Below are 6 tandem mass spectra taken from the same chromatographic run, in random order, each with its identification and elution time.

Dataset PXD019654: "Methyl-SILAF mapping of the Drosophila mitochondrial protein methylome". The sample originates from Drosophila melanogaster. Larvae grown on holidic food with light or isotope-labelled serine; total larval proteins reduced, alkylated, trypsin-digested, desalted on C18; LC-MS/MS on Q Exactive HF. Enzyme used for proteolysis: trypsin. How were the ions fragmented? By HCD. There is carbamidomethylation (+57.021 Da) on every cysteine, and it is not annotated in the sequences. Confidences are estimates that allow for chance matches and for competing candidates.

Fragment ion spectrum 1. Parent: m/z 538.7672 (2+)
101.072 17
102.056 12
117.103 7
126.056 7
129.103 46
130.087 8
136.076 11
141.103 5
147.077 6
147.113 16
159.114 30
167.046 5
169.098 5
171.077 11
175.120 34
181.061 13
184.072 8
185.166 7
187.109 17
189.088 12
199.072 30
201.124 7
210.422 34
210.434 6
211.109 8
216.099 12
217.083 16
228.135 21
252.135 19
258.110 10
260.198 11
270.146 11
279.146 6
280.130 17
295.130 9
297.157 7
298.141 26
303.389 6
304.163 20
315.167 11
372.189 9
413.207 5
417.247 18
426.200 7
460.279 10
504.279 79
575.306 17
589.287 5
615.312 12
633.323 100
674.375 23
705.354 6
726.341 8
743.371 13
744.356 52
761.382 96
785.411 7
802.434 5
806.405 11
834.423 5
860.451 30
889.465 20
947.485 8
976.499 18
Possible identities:
1. ESVQESLER	firm
Fragment annotation: 633.323 y_5, 761.382 y_6, 504.279 y_4, 744.356 y_6-NH3, 175.120 y_1, 199.072 b_2-H2O, 860.451 y_7, 159.114 internal SV-CO, 298.141 b_3-H2O, 228.135 internal VQ, 304.163 y_2, 417.247 y_3, 187.109 internal SV, 101.072 imm. Q, 217.083 b_2, 743.371 y_6-H2O, 102.056 a_1, 189.088 a_2, 615.312 y_5-H2O, 315.167 internal SVQ, 258.110 internal QE, 372.189 y_6-H2O²⁺, 947.485 y_8, 297.157 internal SVQ-H2O, 201.124 internal SL, 426.200 b_4-H2O, 169.098 internal SV-H2O
Eluted at 62.2 min

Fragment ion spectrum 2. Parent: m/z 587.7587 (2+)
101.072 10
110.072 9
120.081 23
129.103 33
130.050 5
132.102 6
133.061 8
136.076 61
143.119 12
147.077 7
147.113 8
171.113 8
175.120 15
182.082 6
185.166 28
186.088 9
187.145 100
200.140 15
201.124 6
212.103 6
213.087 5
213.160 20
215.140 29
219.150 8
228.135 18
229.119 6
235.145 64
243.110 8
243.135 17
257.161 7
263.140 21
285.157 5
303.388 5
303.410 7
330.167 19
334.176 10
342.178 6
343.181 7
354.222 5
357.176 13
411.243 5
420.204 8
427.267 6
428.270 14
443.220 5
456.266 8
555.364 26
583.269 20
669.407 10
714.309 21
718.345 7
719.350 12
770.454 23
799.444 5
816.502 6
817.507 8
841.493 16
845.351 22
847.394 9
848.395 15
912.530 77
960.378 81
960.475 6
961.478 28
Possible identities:
1. TIDMMYGGMR	firm
Fragment annotation: 187.145 a_2, 960.378 y_8, 136.076 imm. Y, 215.140 b_2, 845.351 y_7, 714.309 y_6, 583.269 y_5, 330.167 b_3, 175.120 y_1, 420.204 y_4
Eluted at 91.9 min

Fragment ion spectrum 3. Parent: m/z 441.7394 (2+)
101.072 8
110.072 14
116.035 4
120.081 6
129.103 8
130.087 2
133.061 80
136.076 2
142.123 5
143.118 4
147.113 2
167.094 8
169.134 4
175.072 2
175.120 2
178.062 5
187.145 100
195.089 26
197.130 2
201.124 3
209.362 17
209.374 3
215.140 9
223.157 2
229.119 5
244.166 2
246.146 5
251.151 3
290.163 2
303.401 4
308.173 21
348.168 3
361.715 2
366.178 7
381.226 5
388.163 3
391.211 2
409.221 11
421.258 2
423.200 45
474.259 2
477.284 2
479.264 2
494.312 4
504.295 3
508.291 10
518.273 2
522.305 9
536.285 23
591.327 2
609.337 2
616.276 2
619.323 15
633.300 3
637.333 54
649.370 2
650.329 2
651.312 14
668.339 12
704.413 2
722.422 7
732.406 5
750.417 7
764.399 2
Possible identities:
1. TIGHLDIN	firm
Fragment annotation: 187.145 a_2, 133.061 y_1, 637.333 b_6, 423.200 internal GHLD, 195.089 internal GH, 308.173 internal IGH, 619.323 b_6-H2O, 651.312 y_6-NH3, 110.072 imm. H, 668.339 y_6, 409.221 b_4, 215.140 b_2, 522.305 b_5, 167.094 internal GH-CO, 750.417 b_7, 722.422 a_7, 366.178 internal HLD, 732.406 b_7-H2O, 381.226 a_4, 246.146 y_2, 229.119 y_2-NH3, 116.035 y_1-NH3, 494.312 a_5, 251.151 internal HL, 504.295 b_5-H2O, 421.258 internal IGHL, 391.211 y_7²⁺, 764.399 y_7-NH3, 609.337 a_6, 474.259 y_4, 244.166 a_3, 650.329 y_6-H2O, 197.130 b_2-H2O, 479.264 internal HLDI, 223.157 internal HL-CO
Eluted at 77.2 min

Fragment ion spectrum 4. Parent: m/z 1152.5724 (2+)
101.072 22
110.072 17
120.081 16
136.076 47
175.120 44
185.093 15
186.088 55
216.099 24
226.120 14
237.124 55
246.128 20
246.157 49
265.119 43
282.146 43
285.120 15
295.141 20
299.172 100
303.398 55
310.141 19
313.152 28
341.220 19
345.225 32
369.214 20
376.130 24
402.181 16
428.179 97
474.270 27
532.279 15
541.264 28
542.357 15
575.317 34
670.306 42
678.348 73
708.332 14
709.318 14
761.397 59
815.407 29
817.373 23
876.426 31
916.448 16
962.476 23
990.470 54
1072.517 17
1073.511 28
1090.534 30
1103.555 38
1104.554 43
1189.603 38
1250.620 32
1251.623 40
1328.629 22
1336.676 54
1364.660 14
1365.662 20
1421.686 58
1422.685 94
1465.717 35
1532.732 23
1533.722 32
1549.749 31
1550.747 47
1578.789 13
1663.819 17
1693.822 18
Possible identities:
1. QGLPSQDLEFVQFHPTGIYGA	firm
Fragment annotation: 299.172 b_3, 428.179 internal PSQD, 678.348 y_7, 186.088 b_2, 1336.676 y_12, 136.076 imm. Y, 282.146 b_3-NH3, 670.306 internal PSQDLE, 1189.603 y_11, 1465.717 y_13, 1090.534 y_10, 815.407 y_8, 541.264 internal PSQDL, 313.152 internal PSQ, 1073.511 y_10-NH3, 962.476 y_9, 101.072 a_1, 369.214 internal PTGI, 295.141 internal PSQ-H2O, 310.141 y_3, 1693.822 y_15, 110.072 imm. H, 1072.517 y_10-H2O, 120.081 imm. F, 532.279 internal PTGIY, 709.318 b_7-NH3, 708.332 b_7-H2O, 1578.789 y_14
Eluted at 133.3 min

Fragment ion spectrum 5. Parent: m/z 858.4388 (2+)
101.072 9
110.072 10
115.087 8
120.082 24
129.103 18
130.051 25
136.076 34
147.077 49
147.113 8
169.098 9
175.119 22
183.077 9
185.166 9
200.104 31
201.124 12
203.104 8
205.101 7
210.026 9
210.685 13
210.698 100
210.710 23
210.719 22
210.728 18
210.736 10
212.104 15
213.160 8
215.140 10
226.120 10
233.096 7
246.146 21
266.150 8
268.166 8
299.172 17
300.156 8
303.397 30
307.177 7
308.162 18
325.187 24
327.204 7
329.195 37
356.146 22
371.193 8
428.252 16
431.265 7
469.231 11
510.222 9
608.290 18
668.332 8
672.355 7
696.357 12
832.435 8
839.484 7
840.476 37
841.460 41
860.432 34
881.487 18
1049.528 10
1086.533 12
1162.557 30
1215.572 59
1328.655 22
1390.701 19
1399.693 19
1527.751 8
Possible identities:
1. TMSRPVSTPEEIAQVA	firm
Fragment annotation: 1215.572 b_11, 860.432 b_8, 1328.655 b_12, 1399.693 b_13, 608.290 b_11²⁺, 299.172 y_3-H2O, 1086.533 b_10, 101.072 imm. Q, 371.193 y_4-NH3, 832.435 a_8, 300.156 y_3-NH3, 1527.751 b_14, 205.101 a_2, 672.355 b_6, 233.096 b_2
Eluted at 94.1 min

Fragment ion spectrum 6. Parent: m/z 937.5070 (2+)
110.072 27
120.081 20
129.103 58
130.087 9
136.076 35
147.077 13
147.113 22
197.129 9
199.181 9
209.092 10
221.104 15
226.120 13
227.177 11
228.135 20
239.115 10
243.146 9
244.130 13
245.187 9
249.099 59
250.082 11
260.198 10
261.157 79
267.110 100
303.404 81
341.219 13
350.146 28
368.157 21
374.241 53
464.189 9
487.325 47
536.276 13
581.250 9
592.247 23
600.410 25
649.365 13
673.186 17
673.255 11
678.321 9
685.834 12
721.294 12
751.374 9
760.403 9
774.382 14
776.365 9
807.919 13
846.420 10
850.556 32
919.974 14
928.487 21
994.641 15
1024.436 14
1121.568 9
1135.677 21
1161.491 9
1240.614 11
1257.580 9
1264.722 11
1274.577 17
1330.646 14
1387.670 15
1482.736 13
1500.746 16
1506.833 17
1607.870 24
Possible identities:
1. EHTNQEGLDHILLLNK	good
Fragment annotation: 267.110 b_2, 261.157 y_2, 249.099 b_2-H2O, 129.103 y_1-H2O, 374.241 y_3, 487.325 y_4, 850.556 y_7, 350.146 b_3-H2O, 110.072 imm. H, 600.410 y_5, 1607.870 y_14, 592.247 b_5-H2O, 147.113 y_1, 368.157 b_3, 928.487 p-H2O²⁺, 1135.677 y_10, 228.135 internal LN, 1274.577 b_11, 1506.833 y_13, 1500.746 b_13, 1387.670 b_12, 1024.436 b_9, 341.219 internal LLN, 1482.736 b_13-H2O, 244.130 y_2-NH3, 721.294 b_6-H2O, 227.177 internal IL, 1264.722 y_11, 239.115 a_2, 243.146 y_2-H2O, 1161.491 b_10, 130.087 y_1-NH3, 464.189 b_4-H2O, 199.181 internal IL-CO, 581.250 b_10²⁺
Eluted at 100.2 min